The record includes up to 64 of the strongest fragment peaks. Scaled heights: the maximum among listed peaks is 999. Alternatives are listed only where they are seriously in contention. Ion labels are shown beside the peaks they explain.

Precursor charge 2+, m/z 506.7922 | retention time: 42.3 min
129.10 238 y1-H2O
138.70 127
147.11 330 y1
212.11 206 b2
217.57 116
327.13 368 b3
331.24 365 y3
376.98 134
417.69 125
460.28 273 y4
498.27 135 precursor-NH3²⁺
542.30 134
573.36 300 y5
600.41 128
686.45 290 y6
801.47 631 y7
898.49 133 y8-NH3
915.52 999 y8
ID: PNDLLEALK, very strong
Modified residues: none; Elemental formula: C45H77N11O15; Share of listed intensity explained: 85%; Backbone bonds with an ion: 7 of 8; Protein's organism: Acididesulfobacillus acetoxydans; Measured neutral mass: 1011.570 Da

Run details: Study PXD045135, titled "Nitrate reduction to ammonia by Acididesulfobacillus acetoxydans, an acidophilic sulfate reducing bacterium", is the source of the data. The sample material stems from Acididesulfobacillus acetoxydans. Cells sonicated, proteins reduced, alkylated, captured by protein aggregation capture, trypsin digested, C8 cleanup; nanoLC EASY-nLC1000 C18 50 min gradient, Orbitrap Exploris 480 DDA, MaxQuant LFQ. Sample conditions: strain: DSM 29876; material: cells; medium: anoxic basal medium with glycerol and yeast extract; time: mid-exponential phase; treatment: nitrate as electron acceptor (20 mM nitrate). Enzymatic digestion was performed using trypsin. MS2 spectra: HCD, acquired on Orbitrap Exploris 480.